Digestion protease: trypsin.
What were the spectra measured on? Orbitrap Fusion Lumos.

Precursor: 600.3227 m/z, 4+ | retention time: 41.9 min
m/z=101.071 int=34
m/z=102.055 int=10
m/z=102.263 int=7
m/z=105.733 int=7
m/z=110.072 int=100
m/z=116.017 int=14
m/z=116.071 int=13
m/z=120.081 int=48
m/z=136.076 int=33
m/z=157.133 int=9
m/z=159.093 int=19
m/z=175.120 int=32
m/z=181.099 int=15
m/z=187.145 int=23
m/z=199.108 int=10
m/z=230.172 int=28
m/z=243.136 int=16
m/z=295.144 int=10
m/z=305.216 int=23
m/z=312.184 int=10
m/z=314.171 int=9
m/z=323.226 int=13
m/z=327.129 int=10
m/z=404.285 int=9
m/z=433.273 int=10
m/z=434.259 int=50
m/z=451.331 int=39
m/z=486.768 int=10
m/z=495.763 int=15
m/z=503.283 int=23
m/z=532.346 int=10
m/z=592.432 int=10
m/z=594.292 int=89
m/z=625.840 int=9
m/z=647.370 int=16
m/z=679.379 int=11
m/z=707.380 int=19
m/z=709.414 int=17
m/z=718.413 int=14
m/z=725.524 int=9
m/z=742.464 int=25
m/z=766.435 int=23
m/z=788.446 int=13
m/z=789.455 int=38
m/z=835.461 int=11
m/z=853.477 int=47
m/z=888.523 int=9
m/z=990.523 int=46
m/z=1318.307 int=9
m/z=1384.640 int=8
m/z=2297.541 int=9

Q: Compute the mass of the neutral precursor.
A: 2397.262 Da, where the mass equals 4 times (m/z − 1.00728).

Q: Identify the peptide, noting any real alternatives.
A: (+304.21)-EC(+57.02)LQALEFLHSNQVIHR
Estimated confidence: 99%

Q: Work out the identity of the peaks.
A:
* 101.071 = immonium Q
* 102.055 = immonium E
* 110.072 = immonium H
* 120.081 = immonium F
* 175.120 = y_1
* 243.136 = internal-LE
* 305.216 = whole tag
* 314.171 = internal-ALE
* 434.259 = b_1
* 486.768 = y_8-H2O^2
* 495.763 = y_8^2
* 594.292 = b_2
* 625.840 = y_10^2
* 679.379 = a_3
* 707.380 = b_3
* 766.435 = y_6
* 835.461 = y_7-H2O
* 853.477 = y_7
* 990.523 = y_8

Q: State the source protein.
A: Serine/threonine-protein kinase PAK 1 (Pak1, O88643), residues 372 to 388.